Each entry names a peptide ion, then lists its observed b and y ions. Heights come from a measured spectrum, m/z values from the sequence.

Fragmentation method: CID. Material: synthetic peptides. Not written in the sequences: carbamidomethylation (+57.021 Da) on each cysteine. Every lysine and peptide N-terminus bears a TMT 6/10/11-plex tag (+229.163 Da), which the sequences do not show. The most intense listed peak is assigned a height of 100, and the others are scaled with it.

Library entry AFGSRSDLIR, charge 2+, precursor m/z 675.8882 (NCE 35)
288.203 [3] = y2
301.207 [7] = b1
374.719 [2] = b5^2
401.287 [94] = y3
448.276 [4] = b2
452.254 [2] = y8^2
475.748 [14] = b7^2
505.297 [4] = b3
516.314 [2] = y4
525.788 [3] = y9^2
532.290 [5] = b8^2
588.832 [20] = b9^2
592.329 [6] = b4
603.346 [8] = y5
748.430 [7] = b5
759.447 [2] = y6
835.462 [2] = b6
846.479 [1] = y7
903.501 [3] = y8
950.489 [100] = b7
1050.569 [2] = y9
1063.573 [6] = b8
1176.657 [34] = b9

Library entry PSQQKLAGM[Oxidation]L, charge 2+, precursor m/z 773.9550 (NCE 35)
414.255 [6] = b2
514.319 [32] = b5^2
520.280 [2] = y5
542.314 [9] = b3
570.861 [65] = b6^2
606.379 [71] = b7^2
634.890 [59] = b8^2
670.372 [11] = b4
708.408 [100] = b9^2
877.538 [7] = y6
1005.596 [5] = y7
1027.630 [8] = b5
1133.655 [4] = y8
1140.714 [5] = b6
1211.751 [5] = b7
1220.687 [2] = y9
1268.773 [2] = b8

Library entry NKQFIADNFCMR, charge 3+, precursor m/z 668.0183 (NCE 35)
306.159 [1] = y2
344.213 [5] = b1
351.239 [8] = b2^2
415.268 [21] = b3^2
466.190 [5] = y3
488.803 [29] = b4^2
545.345 [39] = b5^2
580.863 [16] = b6^2
587.263 [6] = y9^2
613.258 [7] = y4
638.377 [100] = b7^2
651.292 [4] = y10^2
695.398 [26] = b8^2
701.471 [1] = b2
727.301 [52] = y5
768.932 [13] = b9^2
829.530 [9] = b3
842.328 [10] = y6
848.948 [19] = b10^2
913.365 [24] = y7
914.468 [33] = b11^2
976.598 [2] = b4
1026.450 [11] = y8
1089.682 [2] = b5
1160.719 [2] = b6
1173.518 [6] = y9
1301.577 [2] = y10